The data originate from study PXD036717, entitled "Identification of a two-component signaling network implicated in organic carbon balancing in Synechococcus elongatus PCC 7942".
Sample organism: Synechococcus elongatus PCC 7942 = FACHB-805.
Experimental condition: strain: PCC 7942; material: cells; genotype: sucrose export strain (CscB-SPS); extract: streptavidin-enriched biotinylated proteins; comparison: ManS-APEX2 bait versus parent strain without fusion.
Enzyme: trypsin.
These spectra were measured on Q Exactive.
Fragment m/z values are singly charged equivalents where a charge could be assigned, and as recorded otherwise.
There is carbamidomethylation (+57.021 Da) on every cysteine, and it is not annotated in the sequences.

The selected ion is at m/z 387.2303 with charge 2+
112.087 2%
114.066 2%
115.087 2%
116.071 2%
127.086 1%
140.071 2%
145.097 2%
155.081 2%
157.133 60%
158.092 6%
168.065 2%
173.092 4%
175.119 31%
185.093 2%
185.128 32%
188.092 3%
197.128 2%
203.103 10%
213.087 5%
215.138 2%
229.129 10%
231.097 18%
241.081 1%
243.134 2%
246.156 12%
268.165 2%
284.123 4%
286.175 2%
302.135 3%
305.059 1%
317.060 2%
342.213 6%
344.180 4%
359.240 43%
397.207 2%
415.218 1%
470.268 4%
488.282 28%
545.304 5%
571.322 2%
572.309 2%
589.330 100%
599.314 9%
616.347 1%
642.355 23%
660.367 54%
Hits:
1) LATEIAR 50%
2) LATELAR 50%
Leucine and isoleucine cannot be told apart here.
Neutral mass: 772.446 Da
Assignments for the leading candidate: 175.119 is y1, 246.156 is y2, 359.240 is y3, 488.282 is y4, 589.330 is y5, 660.367 is y6, 185.128 is b2, 286.175 is b3, 415.218 is b4, 158.092 is y1-NH3, 229.129 is y2-NH3, 342.213 is y3-NH3, 470.268 is y4-H2O, 571.322 is y5-H2O, 572.309 is y5-NH3, 642.355 is y6-H2O, 268.165 is b3-H2O, 397.207 is b4-H2O, 157.133 is a2, 145.097 is int. AT-CO, 155.081 is int. AT-H2O, 173.092 is int. AT, 203.103 is int. TE-CO, 213.087 is int. TE-H2O, 215.138 is int. EI-CO, 231.097 is int. TE, 243.134 is int. EI, 284.123 is int. ATE-H2O, 302.135 is int. ATE, 344.180 is int. TEI, 112.087 is imm. R-NH3